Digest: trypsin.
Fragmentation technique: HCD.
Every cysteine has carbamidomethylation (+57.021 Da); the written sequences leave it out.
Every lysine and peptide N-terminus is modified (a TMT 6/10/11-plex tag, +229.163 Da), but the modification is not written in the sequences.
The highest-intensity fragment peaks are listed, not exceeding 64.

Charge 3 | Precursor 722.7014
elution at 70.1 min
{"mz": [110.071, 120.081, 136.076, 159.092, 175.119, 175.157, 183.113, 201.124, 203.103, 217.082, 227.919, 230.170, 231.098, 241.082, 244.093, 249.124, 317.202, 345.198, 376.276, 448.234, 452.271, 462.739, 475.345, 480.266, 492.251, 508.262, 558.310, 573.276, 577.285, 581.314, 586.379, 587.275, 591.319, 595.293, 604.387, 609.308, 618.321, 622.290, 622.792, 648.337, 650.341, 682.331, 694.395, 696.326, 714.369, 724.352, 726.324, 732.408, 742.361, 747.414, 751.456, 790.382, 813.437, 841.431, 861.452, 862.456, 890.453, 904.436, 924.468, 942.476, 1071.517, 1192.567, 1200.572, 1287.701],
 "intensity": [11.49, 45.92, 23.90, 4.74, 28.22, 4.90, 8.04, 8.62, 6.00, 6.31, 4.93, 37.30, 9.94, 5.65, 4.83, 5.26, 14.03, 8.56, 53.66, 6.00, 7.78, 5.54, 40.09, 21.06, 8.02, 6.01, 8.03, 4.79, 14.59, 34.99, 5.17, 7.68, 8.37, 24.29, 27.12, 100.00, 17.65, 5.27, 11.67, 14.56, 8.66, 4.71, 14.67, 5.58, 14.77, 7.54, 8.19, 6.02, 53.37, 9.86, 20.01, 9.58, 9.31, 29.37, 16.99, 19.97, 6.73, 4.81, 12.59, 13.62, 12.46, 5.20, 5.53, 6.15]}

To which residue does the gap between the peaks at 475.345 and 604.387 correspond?
The spacing of 129.042 matches glutamate (E), whose residue mass is 129.043.

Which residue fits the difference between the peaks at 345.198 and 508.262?
gap=163.064; residue=tyrosine (Y); residue mass=163.063

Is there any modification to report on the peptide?
No reportable modification.

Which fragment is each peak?
376.276 [y1 +K] | 475.345 [y2 +V] | 604.387 [y3 +E] | 751.456 [y4 +F] | 345.198 [b1 +D] | 508.262 [b2 +Y] | 595.293 [b3 +S] | 742.361 [b4 +F] | 841.431 [b5 +V] | 942.476 [b6 +T] | 1071.517 [b7 +E] | 1200.572 [b8 +E] | 586.379 [y3-H2O] | 577.285 [b3-H2O] | 724.352 [b4-H2O] | 924.468 [b6-H2O] | 317.202 [a1] | 480.266 [a2] | 714.369 [a4] | 813.437 [a5] | 183.113 [int VT-H2O] | 201.124 [int VT] | 203.103 [int TE-CO] | 231.098 [int TE] | 244.093 [int EN] | 249.124 [int TF] | 120.081 [immonium F] | 136.076 [immonium Y] | 230.170 [whole tag]

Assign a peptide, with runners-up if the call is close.
DYSFVTEENTFEVK
Posterior probability: 0.90

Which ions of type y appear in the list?
y1, y2, y3 and y4.

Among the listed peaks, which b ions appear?
b1, b2, b3, b4, b5, b6, b7 and b8.

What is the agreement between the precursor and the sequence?
Since the calculated m/z is 722.7051, the error works out to -5.1 ppm.

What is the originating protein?
Tyrosine-protein phosphatase non-receptor type 13 (PTPN13, Q12923), residues 1490 to 1503.